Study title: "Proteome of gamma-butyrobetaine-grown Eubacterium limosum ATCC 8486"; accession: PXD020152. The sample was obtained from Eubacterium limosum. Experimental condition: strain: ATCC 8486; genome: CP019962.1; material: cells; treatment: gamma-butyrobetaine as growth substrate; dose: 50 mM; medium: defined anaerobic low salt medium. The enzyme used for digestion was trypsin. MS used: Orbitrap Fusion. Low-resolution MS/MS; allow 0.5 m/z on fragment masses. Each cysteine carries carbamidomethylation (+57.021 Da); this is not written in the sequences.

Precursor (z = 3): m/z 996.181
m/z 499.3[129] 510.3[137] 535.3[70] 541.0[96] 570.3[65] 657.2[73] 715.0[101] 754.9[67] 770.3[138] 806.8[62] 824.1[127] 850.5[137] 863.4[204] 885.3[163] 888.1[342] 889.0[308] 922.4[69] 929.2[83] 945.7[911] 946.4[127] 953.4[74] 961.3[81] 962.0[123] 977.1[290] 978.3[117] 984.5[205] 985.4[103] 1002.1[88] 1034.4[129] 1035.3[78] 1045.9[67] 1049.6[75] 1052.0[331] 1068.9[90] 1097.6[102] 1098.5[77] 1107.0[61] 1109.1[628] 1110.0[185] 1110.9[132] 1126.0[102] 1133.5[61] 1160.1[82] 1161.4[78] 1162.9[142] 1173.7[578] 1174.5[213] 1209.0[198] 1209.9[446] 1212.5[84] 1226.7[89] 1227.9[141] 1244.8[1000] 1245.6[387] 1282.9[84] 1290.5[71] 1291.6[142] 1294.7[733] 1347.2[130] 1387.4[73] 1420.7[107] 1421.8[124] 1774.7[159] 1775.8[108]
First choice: ITGQVAAEDVIDPETGEVLAEEGQIFKK - strong, 90%
Bond coverage: 11 of 27; Source protein: DNA-directed RNA polymerase subunit beta (rpoB, A0AAC9W5P9); Protein positions: 287-314; Species: Eubacterium limosum; Measured neutral mass: 2985.521 Da
Fragment ions:
- 499.3: b5+
- 535.3: y4+
- 570.3: b6+
- 770.3: b8+ or b15++
- 863.4: b17++ or y24+++
- 885.3: b9+
- 888.1: y16++
- 945.7: y17++
- 984.5: b10+
- 985.4: b10+ iso1
- 1002.1: y18++
- 1049.6: y9+
- 1052.0: y19++
- 1097.6: b11+
- 1098.5: b11+ iso1
- 1109.1: y20++
- 1173.7: y21++
- 1209.0: y22++
- 1212.5: b12+
- 1226.7: b24++
- 1244.8: y23++
- 1282.9: b25++
- 1291.6: b13-H2O+
- 1420.7: b27++ or b14-H2O+
- 1774.7: y16+
- 1775.8: y16+ iso1